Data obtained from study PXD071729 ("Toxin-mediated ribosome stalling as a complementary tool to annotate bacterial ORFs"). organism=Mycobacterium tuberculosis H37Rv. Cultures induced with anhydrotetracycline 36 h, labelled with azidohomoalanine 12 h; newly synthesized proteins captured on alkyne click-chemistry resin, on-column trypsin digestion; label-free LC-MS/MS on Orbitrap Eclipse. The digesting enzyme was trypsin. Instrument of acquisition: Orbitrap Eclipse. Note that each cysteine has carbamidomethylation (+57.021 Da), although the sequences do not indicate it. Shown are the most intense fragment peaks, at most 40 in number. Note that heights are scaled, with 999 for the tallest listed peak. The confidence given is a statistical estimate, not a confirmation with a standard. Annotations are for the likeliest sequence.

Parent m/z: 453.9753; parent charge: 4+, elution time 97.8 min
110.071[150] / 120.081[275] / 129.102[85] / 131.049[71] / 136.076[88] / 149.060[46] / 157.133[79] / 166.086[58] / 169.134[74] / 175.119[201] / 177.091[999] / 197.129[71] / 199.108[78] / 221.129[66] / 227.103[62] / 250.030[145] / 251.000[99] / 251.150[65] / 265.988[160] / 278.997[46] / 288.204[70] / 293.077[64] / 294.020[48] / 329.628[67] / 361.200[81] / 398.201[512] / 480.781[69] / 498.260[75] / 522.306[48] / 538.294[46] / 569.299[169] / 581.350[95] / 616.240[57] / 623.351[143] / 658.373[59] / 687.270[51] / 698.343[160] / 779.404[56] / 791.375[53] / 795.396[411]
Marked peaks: Imm-H = 110.071 | y1 = 175.119 | y2 = 361.200 | y6^2 = 398.201 | y3 = 498.260 | y4 = 569.299 | y5 = 698.343 | y6 = 795.396
ID: NPDHLDAAAIPEAHWR - 0.90
Mods: none | Precursor mass error: +1.0 ppm | Share of listed intensity explained: 33% | Backbone bonds with an ion: 6 of 15 | Species: Mycobacterium tuberculosis | Order not shown by the fragments: N1-I10